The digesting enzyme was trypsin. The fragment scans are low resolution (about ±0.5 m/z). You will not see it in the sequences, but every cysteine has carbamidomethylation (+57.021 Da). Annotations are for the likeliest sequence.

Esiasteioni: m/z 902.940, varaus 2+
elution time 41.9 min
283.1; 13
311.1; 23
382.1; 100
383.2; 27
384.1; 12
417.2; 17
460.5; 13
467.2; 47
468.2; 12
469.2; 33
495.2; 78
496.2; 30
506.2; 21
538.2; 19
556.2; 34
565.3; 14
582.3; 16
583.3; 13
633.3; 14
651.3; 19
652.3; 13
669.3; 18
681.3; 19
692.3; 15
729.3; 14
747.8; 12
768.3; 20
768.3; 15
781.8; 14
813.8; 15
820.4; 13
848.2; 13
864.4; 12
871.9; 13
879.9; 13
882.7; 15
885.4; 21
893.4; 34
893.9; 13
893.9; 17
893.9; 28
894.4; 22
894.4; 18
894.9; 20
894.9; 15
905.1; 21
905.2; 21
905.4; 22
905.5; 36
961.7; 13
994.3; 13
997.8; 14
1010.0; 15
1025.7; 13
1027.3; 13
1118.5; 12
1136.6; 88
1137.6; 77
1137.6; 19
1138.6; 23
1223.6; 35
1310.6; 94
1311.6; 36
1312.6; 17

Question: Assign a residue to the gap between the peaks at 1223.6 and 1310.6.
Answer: Peak-to-peak difference 87.0; matches serine (S), residue mass 87.0.

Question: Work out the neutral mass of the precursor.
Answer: It is 1803.865 Da, since (m/z − 1.00728) × 2 gives that value.

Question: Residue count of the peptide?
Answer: It has 17 residues.

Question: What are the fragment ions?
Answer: {"283.1": "a2", "311.1": "b2", "382.1": "b3", "383.2": "b3 M+1", "467.2": "a4", "495.2": "b4", "496.2": "b4 M+1", "582.3": "b5", "651.3": "b6-H2O", "669.3": "b6", "681.3": "y6", "747.8": "y15^2", "768.3": "y7", "893.9": "precursor-H2O^2", "1118.5": "y11-H2O", "1136.6": "y11", "1137.6": "y11 M+1", "1223.6": "y12", "1310.6": "y13", "1311.6": "y13 M+1"}

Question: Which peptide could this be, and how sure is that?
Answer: FYAISSPIASSFSNEGK
Chance of being right: 99%

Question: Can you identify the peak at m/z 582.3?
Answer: Peak at m/z 582.3, assigned b5: the first 5 residues (FYAIS), charge 1+.

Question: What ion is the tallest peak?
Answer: m/z 382.1 is due to b3, that is, the first 3 residues (FYA), charge 1+.

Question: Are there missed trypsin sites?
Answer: Missed sites: 0.

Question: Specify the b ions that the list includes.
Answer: b2, b3, b4, b5 and b6.